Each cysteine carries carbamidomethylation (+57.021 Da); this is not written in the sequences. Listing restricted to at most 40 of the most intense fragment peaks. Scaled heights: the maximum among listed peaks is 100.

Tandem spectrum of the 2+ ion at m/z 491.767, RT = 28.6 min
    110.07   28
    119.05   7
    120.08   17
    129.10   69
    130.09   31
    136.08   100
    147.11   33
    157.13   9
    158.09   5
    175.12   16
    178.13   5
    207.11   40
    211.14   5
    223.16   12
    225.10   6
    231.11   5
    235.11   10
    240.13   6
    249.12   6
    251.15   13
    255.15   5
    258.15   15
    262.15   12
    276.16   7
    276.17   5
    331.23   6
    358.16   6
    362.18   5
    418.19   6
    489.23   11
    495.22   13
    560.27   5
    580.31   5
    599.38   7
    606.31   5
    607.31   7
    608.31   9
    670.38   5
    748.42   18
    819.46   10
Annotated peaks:
147.11 → y1+
276.16 → y2+
251.15 → b2+
495.22 → b4+
608.31 → b5+
129.10 → y1-H2O+
130.09 → y1-NH3+
258.15 → y2-H2O+
362.18 → b3-H2O+
223.16 → a2+
580.31 → a5+
358.16 → int(LED)
110.07 → imm(H)
Putative peptide: HLEDIVEK
Conf.: 0.90
PTMs: none; Formula: C43H71N11O15; Observed mass: 981.519 Da; Order not fixed by the main ion series: H1-L2, E3-D4

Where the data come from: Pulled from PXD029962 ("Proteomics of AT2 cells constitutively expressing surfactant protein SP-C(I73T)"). In terms of species, the sample is from Mus musculus. Conditions of this sample: strain: C57BL/6J; material: isolated lung alveolar type 2 cells; genotype: wild type (WT/CreERT). Proteins were proteolysed with trypsin. Measured on Q Exactive HF (HCD).